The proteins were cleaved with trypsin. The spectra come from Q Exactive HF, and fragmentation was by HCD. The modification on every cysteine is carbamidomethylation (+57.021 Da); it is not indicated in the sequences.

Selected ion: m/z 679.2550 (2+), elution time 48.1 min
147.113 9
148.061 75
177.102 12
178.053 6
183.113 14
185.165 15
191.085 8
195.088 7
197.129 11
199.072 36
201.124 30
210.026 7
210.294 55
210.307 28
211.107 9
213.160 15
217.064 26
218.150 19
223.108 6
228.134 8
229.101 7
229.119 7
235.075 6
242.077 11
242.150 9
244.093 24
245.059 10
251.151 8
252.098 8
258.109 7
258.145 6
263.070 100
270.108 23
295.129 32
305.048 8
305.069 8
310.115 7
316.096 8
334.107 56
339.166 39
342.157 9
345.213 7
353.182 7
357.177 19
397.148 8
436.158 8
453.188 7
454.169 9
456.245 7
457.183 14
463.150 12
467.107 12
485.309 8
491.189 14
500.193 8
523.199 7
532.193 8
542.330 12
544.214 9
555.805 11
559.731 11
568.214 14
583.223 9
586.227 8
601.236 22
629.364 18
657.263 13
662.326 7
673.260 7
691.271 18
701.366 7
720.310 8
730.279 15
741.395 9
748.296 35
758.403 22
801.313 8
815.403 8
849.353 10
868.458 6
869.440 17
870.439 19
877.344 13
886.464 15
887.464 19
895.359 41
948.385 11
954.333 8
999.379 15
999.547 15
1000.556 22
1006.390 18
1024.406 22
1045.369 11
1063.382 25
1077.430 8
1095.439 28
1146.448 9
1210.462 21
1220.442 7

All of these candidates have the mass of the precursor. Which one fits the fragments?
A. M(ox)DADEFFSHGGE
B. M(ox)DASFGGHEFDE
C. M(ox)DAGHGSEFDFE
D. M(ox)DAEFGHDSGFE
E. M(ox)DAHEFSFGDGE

D, sequence M(ox)DAEFGHDSGFE.

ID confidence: very high, 99%
Interpreted peaks: 263.07 is b2 | 148.06 is y1 | 334.11 is b3 | 895.36 is y8 | 199.07 is b2-CH4SO | 748.30 is y7 | 295.13 is y2 | 1095.44 is y10 | 1063.38 is b10 | 270.11 is b3-CH4SO | 1024.41 is y9 | 691.27 is y6 | 1006.39 is y9-H2O | 730.28 is y7-H2O | 999.38 is b10-CH4SO | 457.18 is int FGHD | 877.34 is y8-H2O | 463.15 is b4 | 1045.37 is b10-H2O | 245.06 is b2-H2O | 1146.45 is b11-CH4SO | 342.16 is int FGH | 316.10 is b3-H2O | 532.19 is b10++ | 397.15 is int GHDS | 1077.43 is y10-H2O | 673.26 is y6-H2O | 310.12 is int GHD | 235.08 is a2